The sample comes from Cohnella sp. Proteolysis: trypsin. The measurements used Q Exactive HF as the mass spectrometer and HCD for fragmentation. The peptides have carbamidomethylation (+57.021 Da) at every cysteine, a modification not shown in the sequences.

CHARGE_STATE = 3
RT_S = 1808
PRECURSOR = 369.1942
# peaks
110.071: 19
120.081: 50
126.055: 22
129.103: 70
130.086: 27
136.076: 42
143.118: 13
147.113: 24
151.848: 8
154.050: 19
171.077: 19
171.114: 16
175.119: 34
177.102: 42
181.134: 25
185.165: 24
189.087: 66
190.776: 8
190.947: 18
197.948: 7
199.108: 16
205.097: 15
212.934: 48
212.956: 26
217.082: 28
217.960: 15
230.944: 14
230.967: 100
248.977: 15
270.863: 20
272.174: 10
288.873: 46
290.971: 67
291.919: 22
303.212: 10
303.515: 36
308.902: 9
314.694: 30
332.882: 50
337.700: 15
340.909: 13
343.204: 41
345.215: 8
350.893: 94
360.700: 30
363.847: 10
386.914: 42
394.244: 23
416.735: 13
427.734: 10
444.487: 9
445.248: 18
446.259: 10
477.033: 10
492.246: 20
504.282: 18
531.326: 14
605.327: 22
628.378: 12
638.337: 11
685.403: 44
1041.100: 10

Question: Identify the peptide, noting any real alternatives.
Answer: SEGFGPEVKR
Conf.: secure

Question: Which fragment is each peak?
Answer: 120.08 immonium F, 175.12 y1, 189.09 a2, 217.08 b2, 303.21 y2, 314.69 y5^2, 343.20 y6^2, 416.74 y7^2, 445.25 y8^2, 531.33 y4, 628.38 y5, 685.40 y6

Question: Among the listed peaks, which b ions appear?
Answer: b2.

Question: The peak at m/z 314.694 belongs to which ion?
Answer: At m/z 314.694 the ion is y5^2, which denotes the last 5 residues (PEVKR), charge 2+.

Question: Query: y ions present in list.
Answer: y1, y2, y4, y5, y6, y7 and y8.

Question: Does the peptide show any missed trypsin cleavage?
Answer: Number missed: 1, directly after K9.